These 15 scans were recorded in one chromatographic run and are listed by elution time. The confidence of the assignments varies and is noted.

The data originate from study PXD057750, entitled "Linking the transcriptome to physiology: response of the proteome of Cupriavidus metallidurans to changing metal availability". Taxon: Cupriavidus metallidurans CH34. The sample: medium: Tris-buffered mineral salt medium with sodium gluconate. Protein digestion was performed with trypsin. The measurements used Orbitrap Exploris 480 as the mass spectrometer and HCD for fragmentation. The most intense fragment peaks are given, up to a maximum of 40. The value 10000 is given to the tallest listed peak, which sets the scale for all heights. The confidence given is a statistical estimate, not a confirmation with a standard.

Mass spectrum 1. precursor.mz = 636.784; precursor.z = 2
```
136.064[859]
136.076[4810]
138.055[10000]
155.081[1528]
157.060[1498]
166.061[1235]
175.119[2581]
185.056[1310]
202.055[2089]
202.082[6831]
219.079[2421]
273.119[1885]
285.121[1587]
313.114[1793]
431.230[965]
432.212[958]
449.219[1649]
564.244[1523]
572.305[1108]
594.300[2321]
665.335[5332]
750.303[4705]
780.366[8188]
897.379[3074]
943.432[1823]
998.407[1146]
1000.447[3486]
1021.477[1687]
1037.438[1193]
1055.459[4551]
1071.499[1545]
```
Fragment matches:
175.119,y1 +R
431.230,y4 +NAA
594.300,y5 +Y
665.335,y6 +A
780.366,y7 +N(deam)
943.432,y8 +Y
1000.447,y9 +G
1071.499,y10 +A
202.082,b2 +SN
273.119,b3 +A
185.056,b2-17
313.114,b4-17
136.076,imm. Y
Peptide call: SNAGYN(deam)AYNAAR
Conf.: firm, 99%
Measured neutral mass: 1271.553 Da

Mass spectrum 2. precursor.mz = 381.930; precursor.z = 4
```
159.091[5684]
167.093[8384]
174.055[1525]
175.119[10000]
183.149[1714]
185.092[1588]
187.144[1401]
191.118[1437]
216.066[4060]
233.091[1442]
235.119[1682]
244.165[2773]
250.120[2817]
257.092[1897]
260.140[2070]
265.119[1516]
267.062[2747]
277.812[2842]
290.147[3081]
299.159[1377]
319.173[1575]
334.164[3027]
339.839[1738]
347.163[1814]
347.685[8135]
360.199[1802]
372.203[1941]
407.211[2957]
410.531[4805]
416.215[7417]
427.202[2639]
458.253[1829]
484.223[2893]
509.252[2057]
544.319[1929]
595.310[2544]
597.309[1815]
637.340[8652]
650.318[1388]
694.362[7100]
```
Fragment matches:
175.119,y1 +R
290.147,y2 +D
484.223,y3 +H(cam)
597.309,y4 +L
299.159,y4^2
694.362,y5 +P
347.685,y5^2
416.215,y6^2 +H
277.812,y6^3
509.252,y7^2 +W
339.839,y7^3
407.211,y6-18^2
250.120,a2
235.119,internal-HP
159.091,imm. W
Peptide call: NYETWHPLH(cam)DR
Conf.: fair, 65%
Measured neutral mass: 1523.691 Da

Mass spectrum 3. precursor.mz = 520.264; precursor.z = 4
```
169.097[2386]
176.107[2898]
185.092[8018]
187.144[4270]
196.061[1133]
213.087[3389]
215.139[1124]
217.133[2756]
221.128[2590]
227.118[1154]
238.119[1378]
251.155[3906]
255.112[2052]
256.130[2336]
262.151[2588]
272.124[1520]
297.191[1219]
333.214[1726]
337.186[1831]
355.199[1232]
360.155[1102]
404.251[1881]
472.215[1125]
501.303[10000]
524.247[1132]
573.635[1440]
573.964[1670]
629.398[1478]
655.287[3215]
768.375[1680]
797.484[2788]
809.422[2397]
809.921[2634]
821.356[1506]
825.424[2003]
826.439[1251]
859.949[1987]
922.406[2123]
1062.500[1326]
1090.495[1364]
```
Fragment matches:
333.214,y3 +SVK
404.251,y4 +A
501.303,y5 +P
251.155,y5^2
629.398,y6 +K
797.484,y8 +PA
809.422,y14^2
859.949,y15^2 +T
573.635,y15^3
213.087,b2 +DP
360.155,b3 +F
185.092,a2
169.097,internal-PA
238.119,internal-PAS-18
256.130,internal-PAS
297.191,internal-PAK
355.199,internal-PASV
472.215,internal-GEER
573.964,y15^3 13C
809.921,y14^2 13C
Peptide call: DPFTGEERW(ox)FPAKPASVK
Conf.: speculative, 35%
Measured neutral mass: 2077.027 Da

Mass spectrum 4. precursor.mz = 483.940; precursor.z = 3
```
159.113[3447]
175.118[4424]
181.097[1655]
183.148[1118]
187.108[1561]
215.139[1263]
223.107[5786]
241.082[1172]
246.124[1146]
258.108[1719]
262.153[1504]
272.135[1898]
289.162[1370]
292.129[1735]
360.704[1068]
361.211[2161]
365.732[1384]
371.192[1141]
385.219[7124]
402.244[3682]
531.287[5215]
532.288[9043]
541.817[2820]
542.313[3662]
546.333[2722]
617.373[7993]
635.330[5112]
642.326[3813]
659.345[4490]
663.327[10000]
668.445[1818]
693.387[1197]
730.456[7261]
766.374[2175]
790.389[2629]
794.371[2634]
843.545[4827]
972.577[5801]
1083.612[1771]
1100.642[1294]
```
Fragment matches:
175.118,y1 +R
262.153,y2 +S
546.333,y4 +K(cam)V
617.373,y5 +A
730.456,y6 +L
365.732,y6^2
843.545,y7 +L
972.577,y8 +E
1100.642,y9 +Q
187.108,b2 +VS
1083.612,y9-17
541.817,y9-18^2
542.313,y9-17^2
159.113,a2
371.192,internal-QEL
Peptide call: VSYQELLAK(cam)VSR
Conf.: fair, 75%
Measured neutral mass: 1448.798 Da

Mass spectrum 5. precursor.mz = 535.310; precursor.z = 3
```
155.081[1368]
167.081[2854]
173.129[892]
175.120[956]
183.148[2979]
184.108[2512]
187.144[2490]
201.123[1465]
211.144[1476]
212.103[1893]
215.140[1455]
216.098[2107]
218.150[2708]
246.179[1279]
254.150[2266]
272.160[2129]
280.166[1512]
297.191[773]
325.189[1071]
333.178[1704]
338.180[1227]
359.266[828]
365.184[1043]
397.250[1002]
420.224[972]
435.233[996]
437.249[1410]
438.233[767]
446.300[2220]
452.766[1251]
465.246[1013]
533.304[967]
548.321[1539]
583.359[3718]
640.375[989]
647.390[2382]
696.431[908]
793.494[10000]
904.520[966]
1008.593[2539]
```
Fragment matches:
246.179,y2 +VK
359.266,y3 +L
446.300,y4 +S
583.359,y5 +H
793.494,y7 +PI
397.250,y7^2
1008.593,y9 +SQ
640.375,y12^2 +GTL
212.103,b2 +(cam)-GP
325.189,b3 +L
215.140,y4-17^2
904.520,y8-17
452.766,y8-17^2
465.246,b5-18
184.108,a2
297.191,a3
173.129,internal-LS-28
183.148,internal-PL-28
201.123,internal-LS
211.144,internal-PL
216.098,internal-SQ
254.150,internal-LGT-18
272.160,internal-LGT
435.233,internal-PIHS
437.249,internal-HSLV
548.321,internal-PIHSL
647.390,internal-PIHSLV
Peptide call: (cam)-GPLGTLSQPIHSLVK
Conf.: fair, 65%
Measured neutral mass: 1602.908 Da

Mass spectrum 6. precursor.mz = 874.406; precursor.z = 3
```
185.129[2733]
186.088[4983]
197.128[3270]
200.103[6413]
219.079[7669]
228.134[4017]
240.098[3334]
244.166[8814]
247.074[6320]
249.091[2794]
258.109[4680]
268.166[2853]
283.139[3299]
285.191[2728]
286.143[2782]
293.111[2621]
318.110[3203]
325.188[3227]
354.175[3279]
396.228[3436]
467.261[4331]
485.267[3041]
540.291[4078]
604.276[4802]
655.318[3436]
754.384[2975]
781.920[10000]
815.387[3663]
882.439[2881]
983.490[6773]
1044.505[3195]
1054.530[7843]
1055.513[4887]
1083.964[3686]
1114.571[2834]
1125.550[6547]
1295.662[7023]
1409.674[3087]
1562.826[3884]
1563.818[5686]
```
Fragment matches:
540.291,y4
655.318,y5 +D
754.384,y6 +V
882.439,y7 +Q
983.490,y8 +T
1054.530,y9 +A
1125.550,y10 +A
1295.662,y12 +GL
1562.826,y15 +PGI
781.920,y15^2
247.074,b2 +DM
318.110,b3 +A
219.079,a2
185.129,internal-LA
228.134,internal-QV
249.091,internal-TM(ox)
268.166,internal-PGI
293.111,internal-YE
325.188,internal-PGIG
1563.818,y15 13C
Peptide call: DMAETM(ox)YEAPGIGLAATQVDVHER at M+1
Conf.: good, 90%
Measured neutral mass: 2620.196 Da (M+1 peak)

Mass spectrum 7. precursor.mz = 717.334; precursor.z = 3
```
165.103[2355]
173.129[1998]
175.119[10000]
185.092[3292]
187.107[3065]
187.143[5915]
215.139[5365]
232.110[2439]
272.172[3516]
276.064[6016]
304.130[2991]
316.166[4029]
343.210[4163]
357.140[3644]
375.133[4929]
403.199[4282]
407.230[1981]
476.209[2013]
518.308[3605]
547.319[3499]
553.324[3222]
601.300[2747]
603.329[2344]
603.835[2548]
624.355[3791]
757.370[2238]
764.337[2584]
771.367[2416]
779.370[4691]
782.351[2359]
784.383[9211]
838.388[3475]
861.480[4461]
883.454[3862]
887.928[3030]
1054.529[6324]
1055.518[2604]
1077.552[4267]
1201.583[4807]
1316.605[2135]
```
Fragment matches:
175.119,y1 +R
553.324,y5
624.355,y6 +A
784.383,y7 +C(cam)
883.454,y8 +V
1054.529,y10 +GN
1201.583,y11 +F
601.300,y11^2
1316.605,y12 +N(deam)
779.370,y15^2 +PSG
187.107,b2 +VS
316.166,b3-18
357.140,internal-PSGN(deam)
Peptide call: VSFC(cam)VPSGN(deam)FGNVC(cam)AGHIAR
Conf.: good, 95%
Measured neutral mass: 2148.980 Da

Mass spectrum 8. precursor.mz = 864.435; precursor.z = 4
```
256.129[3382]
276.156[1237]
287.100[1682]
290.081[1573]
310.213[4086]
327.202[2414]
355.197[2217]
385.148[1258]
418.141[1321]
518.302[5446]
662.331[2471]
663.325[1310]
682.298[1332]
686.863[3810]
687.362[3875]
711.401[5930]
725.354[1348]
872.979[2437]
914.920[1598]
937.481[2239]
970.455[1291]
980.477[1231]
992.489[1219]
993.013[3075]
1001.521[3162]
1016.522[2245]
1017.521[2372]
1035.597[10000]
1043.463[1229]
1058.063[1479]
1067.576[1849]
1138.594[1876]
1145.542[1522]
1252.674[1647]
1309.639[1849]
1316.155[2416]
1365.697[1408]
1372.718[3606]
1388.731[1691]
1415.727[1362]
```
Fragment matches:
1035.597,y10
518.302,y10^2
1388.731,y13 +HTD
872.979,y17^2
1001.521,y19^2 +QE
1058.063,y20^2 +I
1316.155,y25^2
1365.697,y26^2 +V
287.100,b3 +GDN
725.354,b7
993.013,y19-17^2
310.213,internal-PIV
Peptide call: GDNEPIVVGEDTNIQEGSVLHTDPGRPLT(-h2o)LGDK
Conf.: speculative, 20%
Competing matches: GDNEPIVVGEDTNIQEGSVLHTDPGRPLTLGD(-h2o)K (speculative, 15%)
The doubt is over which residue is modified.
Measured neutral mass: 3453.711 Da

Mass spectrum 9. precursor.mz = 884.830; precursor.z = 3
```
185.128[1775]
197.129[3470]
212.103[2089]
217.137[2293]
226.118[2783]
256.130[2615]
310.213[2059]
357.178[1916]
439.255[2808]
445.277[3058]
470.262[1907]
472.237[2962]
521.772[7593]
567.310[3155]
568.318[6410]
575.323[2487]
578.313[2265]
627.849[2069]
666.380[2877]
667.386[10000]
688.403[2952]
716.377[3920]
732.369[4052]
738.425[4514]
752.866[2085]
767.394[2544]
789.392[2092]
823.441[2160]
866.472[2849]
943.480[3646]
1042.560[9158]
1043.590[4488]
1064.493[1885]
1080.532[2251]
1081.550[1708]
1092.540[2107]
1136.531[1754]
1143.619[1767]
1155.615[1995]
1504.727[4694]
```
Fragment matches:
732.369,b6
472.237,b8^2 +PN
521.772,b9^2 +V
1155.615,b10 +I
578.313,b10^2
627.849,b11^2 +V
256.130,internal-PSA
357.178,internal-ATPS
Peptide call: K(cam)FVGDQPNVIVAIATPSAQAVVAATK
Conf.: speculative, 20%
Competing matches: (cam)-KFVGDQPNVIVAIATPSAQAVVAATK (speculative, 20%)
The doubt is over which residue is modified.
Measured neutral mass: 2651.468 Da

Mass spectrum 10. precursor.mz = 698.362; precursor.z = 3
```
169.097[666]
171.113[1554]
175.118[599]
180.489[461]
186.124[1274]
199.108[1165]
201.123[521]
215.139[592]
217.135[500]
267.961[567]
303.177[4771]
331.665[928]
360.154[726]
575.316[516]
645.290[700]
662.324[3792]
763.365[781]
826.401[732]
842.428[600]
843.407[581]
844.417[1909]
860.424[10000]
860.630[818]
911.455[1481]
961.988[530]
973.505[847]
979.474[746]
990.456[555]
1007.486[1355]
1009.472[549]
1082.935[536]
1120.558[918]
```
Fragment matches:
175.118,y1 +R
303.177,y2 +Q
662.324,y5 +PFD
331.665,y5^2
763.365,y6 +T
860.424,y7 +P
973.505,y8 +I
575.316,b4
844.417,b7 +GPD
1007.486,b8 +Y
1120.558,b9 +I
826.401,b7-18
990.456,b8-17
215.139,a2
171.113,internal-PT-28
199.108,internal-PT
360.154,internal-PFD
Peptide call: ELK(cam)FGPDYIIPTPFDQR
Conf.: tentative, 45%
Competing matches: (cam)-ELKFGPDYIIPTPFDQR (speculative, 20%)
The doubt is over which residue is modified.
Measured neutral mass: 2092.064 Da

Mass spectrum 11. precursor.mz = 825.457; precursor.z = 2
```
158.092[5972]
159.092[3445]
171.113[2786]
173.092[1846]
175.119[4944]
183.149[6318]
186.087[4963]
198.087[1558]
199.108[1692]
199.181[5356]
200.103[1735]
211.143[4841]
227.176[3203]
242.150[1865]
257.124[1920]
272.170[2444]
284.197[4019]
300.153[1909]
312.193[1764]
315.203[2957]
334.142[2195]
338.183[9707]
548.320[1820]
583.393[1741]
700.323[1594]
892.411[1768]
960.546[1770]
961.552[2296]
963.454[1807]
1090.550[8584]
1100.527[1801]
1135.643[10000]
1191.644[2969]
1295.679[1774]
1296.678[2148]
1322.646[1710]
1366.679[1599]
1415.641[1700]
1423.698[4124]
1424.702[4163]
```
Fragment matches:
175.119,y1 +R
548.320,y4 +PYL
1135.643,y9
1295.679,y10 +C(cam)
171.113,b2 +LG
284.197,b3 +I
158.092,y1-17
242.150,internal-GIA
312.193,internal-PTI
1296.678,y10 13C
Peptide call: LGIAC(cam)PTILYPYLR
Conf.: good, 85%
Measured neutral mass: 1648.899 Da

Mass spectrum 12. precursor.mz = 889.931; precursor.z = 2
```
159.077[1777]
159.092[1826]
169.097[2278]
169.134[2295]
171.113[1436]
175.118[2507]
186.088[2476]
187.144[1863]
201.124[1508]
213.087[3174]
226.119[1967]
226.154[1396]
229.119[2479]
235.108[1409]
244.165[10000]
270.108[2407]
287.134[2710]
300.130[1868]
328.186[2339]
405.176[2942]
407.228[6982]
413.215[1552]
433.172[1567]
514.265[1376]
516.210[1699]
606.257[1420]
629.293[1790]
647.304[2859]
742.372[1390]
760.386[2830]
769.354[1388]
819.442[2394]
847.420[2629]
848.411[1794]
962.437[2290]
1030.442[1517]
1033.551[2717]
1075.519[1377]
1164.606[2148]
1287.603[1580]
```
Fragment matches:
175.118,y1 +R
847.420,y8
962.437,y9 +D
1075.519,y10 +L
229.119,b2 +LD
328.186,b3 +V
1287.603,y12-64
201.124,a2
Peptide call: LDVVEM(ox)LDGLMQGADR at M+1
Conf.: good, 85%
Measured neutral mass: 1777.847 Da (M+1 peak)

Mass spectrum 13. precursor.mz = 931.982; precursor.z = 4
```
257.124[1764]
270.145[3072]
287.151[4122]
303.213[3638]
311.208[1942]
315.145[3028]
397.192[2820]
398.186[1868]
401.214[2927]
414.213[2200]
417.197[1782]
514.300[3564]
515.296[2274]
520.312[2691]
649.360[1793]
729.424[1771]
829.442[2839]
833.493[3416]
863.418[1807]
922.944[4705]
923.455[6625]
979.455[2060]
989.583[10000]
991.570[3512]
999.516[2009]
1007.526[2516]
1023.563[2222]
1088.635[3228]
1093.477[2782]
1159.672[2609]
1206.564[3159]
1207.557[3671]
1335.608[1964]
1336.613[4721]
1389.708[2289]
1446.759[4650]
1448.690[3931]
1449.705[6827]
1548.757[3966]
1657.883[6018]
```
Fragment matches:
303.213,y2 +KR
515.296,y4 +PD
729.424,y6 +TL
991.570,y8 +YV
1389.708,y25^2
1448.690,b28^2
1548.757,b30^2 +VT
401.214,y3-17
Peptide call: GVGSGFIISQDGYVMTNAHVVAEADTIYVTLPDKR at M+1
Conf.: tentative, 55%
Measured neutral mass: 3723.899 Da (M+1 peak)

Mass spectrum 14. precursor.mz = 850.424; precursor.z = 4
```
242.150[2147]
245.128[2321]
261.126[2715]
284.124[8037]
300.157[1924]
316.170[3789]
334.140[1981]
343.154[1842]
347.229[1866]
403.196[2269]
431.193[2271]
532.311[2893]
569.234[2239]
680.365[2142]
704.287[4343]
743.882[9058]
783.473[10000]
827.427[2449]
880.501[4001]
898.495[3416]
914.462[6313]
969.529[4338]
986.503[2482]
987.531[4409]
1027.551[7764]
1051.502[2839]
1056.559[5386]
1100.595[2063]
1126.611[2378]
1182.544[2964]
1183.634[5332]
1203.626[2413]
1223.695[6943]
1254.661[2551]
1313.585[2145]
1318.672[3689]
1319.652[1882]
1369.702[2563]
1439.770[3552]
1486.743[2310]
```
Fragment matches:
347.229,y3 +SLK
532.311,y6 +GGA
987.531,y11
316.170,b3 +MAI
969.529,y11-18
1100.595,b11-17
Peptide call: MAILYGGSVKPDN(deam)AAELFSMSDIDGGLIGGASLK
Conf.: tentative, 55%
Measured neutral mass: 3397.667 Da

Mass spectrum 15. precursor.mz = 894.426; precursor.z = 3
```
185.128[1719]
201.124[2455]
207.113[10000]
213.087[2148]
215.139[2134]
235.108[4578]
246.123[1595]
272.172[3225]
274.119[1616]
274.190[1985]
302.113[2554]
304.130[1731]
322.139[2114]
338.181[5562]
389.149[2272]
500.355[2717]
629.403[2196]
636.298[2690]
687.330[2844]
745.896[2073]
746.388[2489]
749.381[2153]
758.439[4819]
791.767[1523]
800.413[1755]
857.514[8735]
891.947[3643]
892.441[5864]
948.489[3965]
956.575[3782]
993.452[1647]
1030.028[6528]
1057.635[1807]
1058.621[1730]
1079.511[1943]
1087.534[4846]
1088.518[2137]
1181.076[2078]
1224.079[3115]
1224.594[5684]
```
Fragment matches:
274.190,y2 +VR
500.355,y4 +LL
629.403,y5 +E
758.439,y6 +E
857.514,y7 +V
956.575,y8 +V
1057.635,y9 +T
745.896,y13^2
891.947,y15^2 +YE
948.489,y16^2 +I
1030.028,y17^2 +Y
1087.534,y18^2 +D
1224.079,y20^2 +SW
235.108,b2 +AY
322.139,b3 +S
304.130,b3-18
207.113,a2
201.124,internal-TV
246.123,internal-SW-28
274.119,internal-SW
302.113,internal-WD
892.441,y15^2 13C
Peptide call: AYSWDYIYEPDAQTVVEELLVR and a sodium ion in place of a proton (+21.982 Da), position not fixed by the fragments
Conf.: good, 90%
Measured neutral mass: 2680.256 Da